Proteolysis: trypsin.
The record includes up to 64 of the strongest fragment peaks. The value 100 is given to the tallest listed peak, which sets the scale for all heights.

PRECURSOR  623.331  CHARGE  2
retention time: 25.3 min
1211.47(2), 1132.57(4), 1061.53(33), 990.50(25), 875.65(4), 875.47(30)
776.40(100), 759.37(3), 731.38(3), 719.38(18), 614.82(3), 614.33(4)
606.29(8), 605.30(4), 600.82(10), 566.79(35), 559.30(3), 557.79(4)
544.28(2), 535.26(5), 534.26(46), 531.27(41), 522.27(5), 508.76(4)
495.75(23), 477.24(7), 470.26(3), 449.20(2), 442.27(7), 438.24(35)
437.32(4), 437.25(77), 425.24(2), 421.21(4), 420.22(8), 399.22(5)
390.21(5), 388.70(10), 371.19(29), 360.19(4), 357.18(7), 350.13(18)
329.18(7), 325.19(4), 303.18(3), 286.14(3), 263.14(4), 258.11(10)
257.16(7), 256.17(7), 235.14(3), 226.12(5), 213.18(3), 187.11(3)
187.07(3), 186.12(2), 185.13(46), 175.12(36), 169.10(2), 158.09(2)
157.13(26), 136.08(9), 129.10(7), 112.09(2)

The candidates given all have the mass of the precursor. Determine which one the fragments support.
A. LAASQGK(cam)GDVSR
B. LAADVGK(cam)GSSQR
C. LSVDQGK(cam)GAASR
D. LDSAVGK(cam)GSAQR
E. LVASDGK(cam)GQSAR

Final answer: B, LAADVGK(cam)GSSQR. Totals of matched b and y ions: 9 for A, 21 for B, 3 for C, 4 for D and 3 for E.

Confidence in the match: highly likely
Peak assignments: 175.12 is y1, 303.18 is y2, 390.21 is y3, 477.24 is y4, 534.26 is y5, 719.38 is y6, 360.19 is y6^2, 776.40 is y7, 388.70 is y7^2, 875.47 is y8, 438.24 is y8^2, 990.50 is y9, 495.75 is y9^2, 1061.53 is y10, 531.27 is y10^2, 1132.57 is y11, 566.79 is y11^2, 185.13 is b2, 256.17 is b3, 371.19 is b4, 470.26 is b5, 158.09 is y1-NH3, 759.37 is y7-NH3, 522.27 is y10-H2O^2, 557.79 is y11-H2O^2, 157.13 is a2, 442.27 is a5, 614.33 is precursor-H2O^2, 614.82 is precursor-NH3^2, 187.07 is internal AD, 258.11 is internal AAD, 286.14 is internal ADV, 357.18 is internal AADV, 112.09 is immonium R-NH3